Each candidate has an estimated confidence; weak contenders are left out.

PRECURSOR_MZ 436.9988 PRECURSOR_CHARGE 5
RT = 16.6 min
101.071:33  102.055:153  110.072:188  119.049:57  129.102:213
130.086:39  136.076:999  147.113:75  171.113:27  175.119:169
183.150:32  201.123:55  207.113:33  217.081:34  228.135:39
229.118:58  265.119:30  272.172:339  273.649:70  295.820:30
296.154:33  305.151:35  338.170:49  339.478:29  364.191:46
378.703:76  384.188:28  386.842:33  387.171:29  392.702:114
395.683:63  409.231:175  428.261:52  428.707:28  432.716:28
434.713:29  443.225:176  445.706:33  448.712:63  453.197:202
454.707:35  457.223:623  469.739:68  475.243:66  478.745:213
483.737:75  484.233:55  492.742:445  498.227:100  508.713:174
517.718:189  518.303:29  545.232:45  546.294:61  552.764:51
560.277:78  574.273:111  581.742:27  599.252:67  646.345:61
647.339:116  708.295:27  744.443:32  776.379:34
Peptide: RRHYNGEAYEDDEHHPR 99%
Modified residues: none
Molecular formula: C91H129N33O31
Explained intensity: 67%
Stretches of unproven order: R1-N5
Fragment ions: 136.076 = imm Y, 457.223 = b7++, 492.742 = b8++, 272.172 = y2+, 453.197 = y7++, 517.718 = y8++, 110.072 = imm H, 409.231 = y3+, 508.713 = y8-H2O++, 175.119 = y1+, 102.055 = imm E, 392.702 = b6++, 574.273 = b9++, 483.737 = b8-H2O++, 273.649 = y4++, 599.252 = y9++, 395.683 = y6++, 448.712 = b7-NH3++, 546.294 = y4+, 484.233 = b8-NH3++, 338.170 = y5++, 364.191 = b5++, 305.151 = b7+++, 387.171 = y6-NH3++, 384.188 = b6-NH3++

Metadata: Material from Homo sapiens was analysed. Recorded for this sample: strain: HEK293T; medium: DMEM with 10% fetal calf serum and 2 mM glutamine; method: Q Exactive, HCD, label-free. Digest: trypsin. The peptide ions were fragmented by HCD.